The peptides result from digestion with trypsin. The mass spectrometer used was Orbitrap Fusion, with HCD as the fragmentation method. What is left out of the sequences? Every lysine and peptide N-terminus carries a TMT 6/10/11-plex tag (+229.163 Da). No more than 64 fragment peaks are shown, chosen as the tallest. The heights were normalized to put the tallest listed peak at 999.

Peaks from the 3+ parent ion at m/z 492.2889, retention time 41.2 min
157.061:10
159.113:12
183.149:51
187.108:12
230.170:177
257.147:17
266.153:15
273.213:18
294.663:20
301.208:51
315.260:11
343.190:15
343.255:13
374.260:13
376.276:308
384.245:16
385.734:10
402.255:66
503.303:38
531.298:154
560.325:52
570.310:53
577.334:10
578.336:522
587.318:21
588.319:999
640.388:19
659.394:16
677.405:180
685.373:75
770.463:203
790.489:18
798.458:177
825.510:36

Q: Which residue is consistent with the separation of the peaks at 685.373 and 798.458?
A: The gap comes to 113.085. The residue that fits is leucine or isoleucine (L/I), residue mass 113.084.

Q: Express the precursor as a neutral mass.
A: Computed: 1473.845 Da. Method: (m/z − 1.00728) × 3.

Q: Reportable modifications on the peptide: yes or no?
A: No, there is none to report.

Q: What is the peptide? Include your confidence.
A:
1. ATEGPIVSDK	99%

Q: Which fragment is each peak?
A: 159.113 (VS-28 internal); 187.108 (VS internal); 230.170 (cleaved tag); 273.213 (a1); 301.208 (b1); 374.260 (a2); 376.276 (y1); 384.245 (b2-18); 402.255 (b2); 503.303 (a3); 531.298 (b3); 560.325 (y3-18); 570.310 (b4-18); 578.336 (y3); 588.319 (b4); 659.394 (y4-18); 677.405 (y4); 685.373 (b5); 770.463 (a6); 790.489 (y5); 798.458 (b6)